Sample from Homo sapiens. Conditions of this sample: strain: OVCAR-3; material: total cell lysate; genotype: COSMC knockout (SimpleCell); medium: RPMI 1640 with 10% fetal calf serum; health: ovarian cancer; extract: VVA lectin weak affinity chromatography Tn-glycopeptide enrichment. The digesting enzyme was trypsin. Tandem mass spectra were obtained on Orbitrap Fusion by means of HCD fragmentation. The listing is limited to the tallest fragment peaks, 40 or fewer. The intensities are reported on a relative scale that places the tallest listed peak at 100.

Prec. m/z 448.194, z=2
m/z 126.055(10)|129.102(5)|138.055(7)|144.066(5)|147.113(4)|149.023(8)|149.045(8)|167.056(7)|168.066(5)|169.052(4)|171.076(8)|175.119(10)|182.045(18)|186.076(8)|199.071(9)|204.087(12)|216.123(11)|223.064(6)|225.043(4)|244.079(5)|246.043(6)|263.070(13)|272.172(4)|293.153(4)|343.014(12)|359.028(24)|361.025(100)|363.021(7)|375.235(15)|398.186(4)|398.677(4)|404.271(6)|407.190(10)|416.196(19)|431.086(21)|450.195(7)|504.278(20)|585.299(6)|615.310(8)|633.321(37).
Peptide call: DM[Oxidation]EESIR, probability 99%
Formula: C34H58N10O16S
Bond coverage: 4 of 6
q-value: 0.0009
Taxon: Homo sapiens
Neutral mass: 894.373 Da
Order not shown by the fragments: D1-M2, S5-I6
Identified fragments: y1 = 175.12 | b2-CH4SO = 199.07 | b2 = 263.07 | y3 = 375.24 | parent-CH4SO^2 = 416.20 | y4 = 504.28 | y5-H2O = 615.31 | y5 = 633.32